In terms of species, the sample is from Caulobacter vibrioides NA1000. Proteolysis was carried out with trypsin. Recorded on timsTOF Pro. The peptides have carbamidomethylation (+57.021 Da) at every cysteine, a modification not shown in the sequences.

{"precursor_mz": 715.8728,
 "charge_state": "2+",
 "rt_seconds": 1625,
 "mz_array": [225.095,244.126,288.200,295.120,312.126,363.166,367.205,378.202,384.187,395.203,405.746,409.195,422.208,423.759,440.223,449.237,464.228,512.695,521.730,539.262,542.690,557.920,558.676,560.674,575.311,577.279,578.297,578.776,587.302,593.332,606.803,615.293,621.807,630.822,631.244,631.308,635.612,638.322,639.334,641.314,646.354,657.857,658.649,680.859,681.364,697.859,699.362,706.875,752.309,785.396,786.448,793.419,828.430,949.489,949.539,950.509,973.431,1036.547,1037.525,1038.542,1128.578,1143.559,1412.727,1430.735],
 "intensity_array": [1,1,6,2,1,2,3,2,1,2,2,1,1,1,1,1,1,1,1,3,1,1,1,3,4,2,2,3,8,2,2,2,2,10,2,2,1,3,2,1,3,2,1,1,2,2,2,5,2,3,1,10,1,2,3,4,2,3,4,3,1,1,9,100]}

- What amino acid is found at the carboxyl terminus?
  Arginine [R].

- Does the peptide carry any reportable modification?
  No.

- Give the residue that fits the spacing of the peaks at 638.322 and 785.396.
  gap=147.074; residue=phenylalanine (F); residue mass=147.068

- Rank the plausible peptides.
  AVSHSGVFAATDLR
Match confidence: high

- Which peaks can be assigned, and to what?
  precursor: 1430.735
y7: 793.419
y12++: 630.822
y11++: 587.302
y2: 288.200
precursor-H2O++: 706.875
y5: 575.311
b8: 785.396
y10: 1036.547
y6: 646.354
b7: 638.322
b6: 539.262
y12-H2O++: 621.807
y11-H2O++: 578.297
b4: 395.203
b12: 1143.559
b5-H2O: 464.228

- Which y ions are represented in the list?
  y2, y5, y6, y7, y10, y11 and y12.

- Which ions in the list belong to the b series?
  b4, b6, b7, b8 and b12.

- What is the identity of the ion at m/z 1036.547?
  The peak at m/z 1036.547 is the ion y10, which here means the last 10 residues (SGVFAATDLR), charge 1+.